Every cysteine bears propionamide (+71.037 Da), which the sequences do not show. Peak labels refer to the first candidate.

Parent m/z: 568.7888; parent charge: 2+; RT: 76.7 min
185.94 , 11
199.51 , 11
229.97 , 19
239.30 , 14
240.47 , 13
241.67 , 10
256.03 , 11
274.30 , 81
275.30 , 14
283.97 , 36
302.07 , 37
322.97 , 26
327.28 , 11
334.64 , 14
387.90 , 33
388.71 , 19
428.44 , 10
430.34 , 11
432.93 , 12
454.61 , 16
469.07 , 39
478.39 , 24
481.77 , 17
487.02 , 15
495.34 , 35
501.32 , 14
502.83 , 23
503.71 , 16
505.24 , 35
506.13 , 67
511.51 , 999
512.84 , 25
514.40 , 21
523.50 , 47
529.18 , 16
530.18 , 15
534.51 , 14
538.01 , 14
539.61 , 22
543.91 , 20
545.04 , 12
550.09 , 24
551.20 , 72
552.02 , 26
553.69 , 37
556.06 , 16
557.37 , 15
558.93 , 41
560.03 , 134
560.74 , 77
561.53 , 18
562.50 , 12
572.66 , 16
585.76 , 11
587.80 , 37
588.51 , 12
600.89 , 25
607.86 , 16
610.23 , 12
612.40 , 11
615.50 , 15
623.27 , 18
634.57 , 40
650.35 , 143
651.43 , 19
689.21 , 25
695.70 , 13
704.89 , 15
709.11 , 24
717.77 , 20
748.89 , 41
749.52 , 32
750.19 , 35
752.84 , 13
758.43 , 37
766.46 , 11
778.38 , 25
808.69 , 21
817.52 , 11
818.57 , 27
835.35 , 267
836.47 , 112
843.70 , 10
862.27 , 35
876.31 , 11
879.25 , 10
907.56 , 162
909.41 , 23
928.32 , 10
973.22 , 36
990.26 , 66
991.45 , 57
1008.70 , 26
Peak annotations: y_5 650.35, y_6 +K 778.38, y_7 +G 835.35, y_8++ +W 511.51, b_2 +DW 302.07, b_7 862.27, b_8 +Q 990.26, b_2-H2O 283.97, b_4-H2O 469.07, a_2 274.30, precursor-H2O++ 560.03, y_5 isotope 651.43, y_7 isotope 836.47
Likeliest peptide: DWGKFDLQK
Confidence: 99%
Formula: C53H77N13O15
Error: -2.8 ppm
Backbone bonds with an ion: 6 of 8
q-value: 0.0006
Precursor neutral mass: 1135.563 Da
Residues whose order the peaks leave open: F5-L7

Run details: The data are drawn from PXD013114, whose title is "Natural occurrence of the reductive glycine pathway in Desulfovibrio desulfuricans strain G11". Organism(s): Desulfovibrio falkowii. Cell pellets sonicated; 10 µg protein on C18 Empore stage-tip, DTT reduction, alkylation, on-tip trypsin digestion; nanoLC (Magic C18AQ) with LTQ-Orbitrap XL, label-free. The proteins had been digested by trypsin. Fragmentation mode: CID. Fragment m/z values are accurate only to about 0.5.